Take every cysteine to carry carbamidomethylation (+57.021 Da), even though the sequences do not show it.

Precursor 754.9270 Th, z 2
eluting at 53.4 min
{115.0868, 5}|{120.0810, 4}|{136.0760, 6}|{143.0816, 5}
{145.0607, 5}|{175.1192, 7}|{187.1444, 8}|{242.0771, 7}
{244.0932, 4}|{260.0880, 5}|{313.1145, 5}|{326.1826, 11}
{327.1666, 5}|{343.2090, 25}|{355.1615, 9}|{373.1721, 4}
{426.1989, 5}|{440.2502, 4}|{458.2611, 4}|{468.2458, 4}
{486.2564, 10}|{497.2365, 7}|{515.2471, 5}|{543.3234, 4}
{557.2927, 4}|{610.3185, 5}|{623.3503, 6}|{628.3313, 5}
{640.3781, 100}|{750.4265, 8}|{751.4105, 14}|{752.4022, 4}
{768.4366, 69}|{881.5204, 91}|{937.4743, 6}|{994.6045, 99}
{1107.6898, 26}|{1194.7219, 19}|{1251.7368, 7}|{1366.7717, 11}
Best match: AAN[+0.9840]GSILIQPSIPAR - near certain, 99%
Modifications: deamidation on N3
Molecular formula: C66H113N19O21
Theoretical neutral mass: 1507.8358 Da
Mass error: +2.4 ppm
Matched intensity: 87%
Cleavages seen: 11 of 14
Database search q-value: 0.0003
Measured neutral mass: 1507.839 Da
Peak annotations:
| m/z | ion |
|---|---|
| 115.0868 | a2+ |
| 143.0816 | b2+ |
| 145.0607 | GS internal |
| 175.1192 | y1+ |
| 242.0771 | N[+0.9840]GS-H2O internal |
| 244.0932 | AN[+0.9840]G internal |
| 260.0880 | N[+0.9840]GS internal |
| 326.1826 | y3-NH3+ |
| 343.2090 | y3+ |
| 373.1721 | N[+0.9840]GSI internal |
| 497.2365 | b6-H2O+ |
| 515.2471 | b6+ |
| 543.3234 | y5+ |
| 610.3185 | b7-H2O+ |
| 623.3503 | y6-NH3+ |
| 628.3313 | b7+ |
| 640.3781 | y6+ |
| 750.4265 | y7-H2O+ |
| 751.4105 | y7-NH3+ |
| 768.4366 | y7+ |
| 881.5204 | y8+ |
| 994.6045 | y9+ |
| 1107.6898 | y10+ |
| 1194.7219 | y11+ |
| 1251.7368 | y12+ |
| 1366.7717 | y13+ |

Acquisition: The sample: organism: Treponema phagedenis; material: cell pellet. Proteins were cut into peptides with trypsin. Which instrument? Q Exactive.